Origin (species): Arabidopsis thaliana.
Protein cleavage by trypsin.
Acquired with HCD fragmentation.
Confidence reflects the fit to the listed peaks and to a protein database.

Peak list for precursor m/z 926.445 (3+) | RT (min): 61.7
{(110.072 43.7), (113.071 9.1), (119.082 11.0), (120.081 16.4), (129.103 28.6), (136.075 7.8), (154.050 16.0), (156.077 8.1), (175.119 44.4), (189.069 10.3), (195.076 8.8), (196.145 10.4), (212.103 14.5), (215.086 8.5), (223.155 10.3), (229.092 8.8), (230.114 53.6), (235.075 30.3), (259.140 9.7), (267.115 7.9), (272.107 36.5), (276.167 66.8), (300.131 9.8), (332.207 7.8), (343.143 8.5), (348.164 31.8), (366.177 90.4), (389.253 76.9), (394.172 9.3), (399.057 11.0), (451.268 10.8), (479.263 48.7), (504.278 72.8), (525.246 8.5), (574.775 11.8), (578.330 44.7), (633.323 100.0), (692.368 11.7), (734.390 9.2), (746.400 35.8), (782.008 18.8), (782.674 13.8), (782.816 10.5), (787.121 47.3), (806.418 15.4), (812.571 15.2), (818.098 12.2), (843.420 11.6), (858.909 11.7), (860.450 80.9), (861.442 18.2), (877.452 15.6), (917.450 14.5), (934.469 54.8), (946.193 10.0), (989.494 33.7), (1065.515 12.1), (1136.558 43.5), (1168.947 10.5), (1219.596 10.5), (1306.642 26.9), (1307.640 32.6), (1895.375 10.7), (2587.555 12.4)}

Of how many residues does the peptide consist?
The peptide has 24 residues.

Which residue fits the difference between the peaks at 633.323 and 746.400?
The step is 113.077; leucine or isoleucine (L/I) has residue mass 113.084 and matches it.

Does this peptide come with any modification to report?
Yes, as follows: oxidation on M15.

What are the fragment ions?
  633.323 y5
  366.177 b3
  860.450 y7
  389.253 y3
  504.278 y4
  276.167 y2
  934.469 b9
  230.114 int(TQ)
  479.263 b4
  578.330 b5
  175.119 y1
  110.072 H immonium
  1136.558 y9
  746.400 y6
  989.494 y8
  348.164 b3-H2O
  235.075 int(SM[+15.9949])
  120.081 F immonium
  877.452 b8
  806.418 b7
  917.450 b9-NH3
  212.103 int(TQ-H2O)
  1065.515 b10
  574.775 b11-H2O++
  692.368 b6
  843.420 y7-NH3
  451.268 a4
  1219.596 y10-CH4SO
  189.069 int(GM)
  300.131 int(NNA)
  259.140 y2-NH3
  229.092 int(NN)

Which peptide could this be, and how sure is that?
LDHLVNNAGMTQISM[+15.9949]FENIEDITR (confidence 98%)

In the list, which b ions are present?
b3, b4, b5, b6, b7, b8, b9 and b10.

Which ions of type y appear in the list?
y1, y2, y3, y4, y5, y6, y7, y8 and y9.